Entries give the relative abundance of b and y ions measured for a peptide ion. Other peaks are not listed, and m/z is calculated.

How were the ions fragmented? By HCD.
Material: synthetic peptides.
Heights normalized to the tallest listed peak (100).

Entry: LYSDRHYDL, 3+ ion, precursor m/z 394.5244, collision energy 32
132.102 44 y1
247.129 43 y2
277.155 4 b2
352.180 7 y5++
410.192 8 y3
453.209 45 y7++
468.222 22 b7++
479.214 23 b4
525.736 11 b8++
534.741 28 y8++
547.251 13 y4
635.315 4 b5
703.352 26 y5
772.374 5 b6
818.379 33 y6
905.411 100 y7

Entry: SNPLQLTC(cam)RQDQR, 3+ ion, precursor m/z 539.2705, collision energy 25
175.119 1 y1
202.082 17 b2
299.135 1 b3
303.178 9 y2
412.219 1 b4
431.701 1 y6++
482.225 5 y7++
538.767 20 y8++
602.796 18 y9++
653.362 1 b6
659.338 8 y10++
707.865 100 y11++

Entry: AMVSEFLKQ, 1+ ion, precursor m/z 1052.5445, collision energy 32
147.076 13 y1
203.085 28 b2
275.171 100 y2
302.153 29 b3
388.255 34 y3
389.185 18 b4
518.228 45 b5
535.324 38 y4
664.366 10 y5
665.296 56 b6
751.398 22 y6
778.380 19 b7

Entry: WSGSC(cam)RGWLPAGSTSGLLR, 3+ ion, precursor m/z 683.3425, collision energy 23
175.119 3 y1
274.119 5 b2
458.309 3 y4
479.769 100 y10++
489.206 7 b8++
536.311 7 y11++
545.341 5 y5
545.748 27 b9++
594.274 8 b10++
629.793 11 b11++
646.388 5 y6
658.304 4 b12++
701.820 2 b13++
733.420 6 y7
790.442 20 y8
859.444 6 y16++
861.479 8 y9
887.954 27 y17++
931.471 14 y18++
958.532 57 y10
977.405 6 b8
1071.616 3 y11
1090.489 40 b9

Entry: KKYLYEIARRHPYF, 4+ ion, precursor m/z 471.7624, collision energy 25
129.102 8 b2++
166.086 15 y1
257.197 1 b2
267.176 3 b4++
329.150 2 y2
348.708 3 b5++
353.866 2 y8+++
396.881 2 y9+++
413.229 2 b6++
420.261 2 b3
426.202 3 y3
441.263 1 b10+++
451.235 9 y10+++
473.754 14 y7++
486.949 5 b11+++
530.296 46 y8++
533.345 3 b4
543.284 1 y12+++
573.654 9 b13+++
585.982 11 y13+++
594.817 100 y9++
676.349 36 y10++
696.408 1 b5
732.891 3 y11++
814.423 3 y12++

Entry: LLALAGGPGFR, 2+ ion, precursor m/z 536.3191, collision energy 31
175.119 4 y1
227.175 55 b2
298.213 51 b3
331.174 1 y7++
387.716 3 y8++
411.297 5 b4
423.235 1 y9++
476.262 7 y4
479.777 1 y10++
482.334 3 b5
533.283 11 y5
590.305 72 y6
661.342 86 y7
774.426 42 y8
845.463 100 y9
958.547 6 y10